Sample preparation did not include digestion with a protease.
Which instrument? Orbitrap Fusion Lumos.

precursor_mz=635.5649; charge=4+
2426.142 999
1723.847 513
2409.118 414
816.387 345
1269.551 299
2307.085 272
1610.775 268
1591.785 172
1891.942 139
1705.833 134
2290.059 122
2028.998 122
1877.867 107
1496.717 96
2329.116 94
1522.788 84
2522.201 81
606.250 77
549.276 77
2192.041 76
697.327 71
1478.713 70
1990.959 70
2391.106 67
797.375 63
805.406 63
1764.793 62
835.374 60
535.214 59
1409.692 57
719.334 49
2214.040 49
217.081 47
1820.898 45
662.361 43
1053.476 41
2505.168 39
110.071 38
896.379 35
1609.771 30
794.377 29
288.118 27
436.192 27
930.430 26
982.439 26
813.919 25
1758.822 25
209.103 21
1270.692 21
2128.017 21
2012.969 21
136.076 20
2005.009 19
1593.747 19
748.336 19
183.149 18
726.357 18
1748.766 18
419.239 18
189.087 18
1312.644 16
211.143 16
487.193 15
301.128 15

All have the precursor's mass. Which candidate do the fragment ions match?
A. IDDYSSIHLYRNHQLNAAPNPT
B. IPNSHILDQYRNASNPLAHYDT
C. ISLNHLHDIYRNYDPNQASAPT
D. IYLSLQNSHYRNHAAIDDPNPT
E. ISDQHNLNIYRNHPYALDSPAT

Choose B, IPNSHILDQYRNASNPLAHYDT. Matched ions (b and y): 1 for A, 17 for B, 2 for C, 2 for D and 1 for E.

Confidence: confident, 99%
Marked peaks: 535.214 -> y4 | 606.250 -> y5 | 719.334 -> y6 | 816.387 -> y7 | 930.430 -> y8 | 1764.793 -> y15 | 1877.867 -> y16 | 1990.959 -> y17 | 2128.017 -> y18 | 2426.142 -> y21 | 211.143 -> b2 | 549.276 -> b5 | 662.361 -> b6 | 805.406 -> b14^2+ | 1723.847 -> b15 | 1820.898 -> b16 | 2005.009 -> b18 | 217.081 -> y2-H2O | 2409.118 -> y21-NH3 | 1591.785 -> b14-H2O | 1705.833 -> b15-H2O | 183.149 -> a2 | 209.103 -> internal AH | 301.128 -> internal HY | 419.239 -> internal PLAH | 436.192 -> internal PNSH | 487.193 -> internal AHYD | 697.327 -> internal PLAHYD | 110.071 -> imm. H | 136.076 -> imm. Y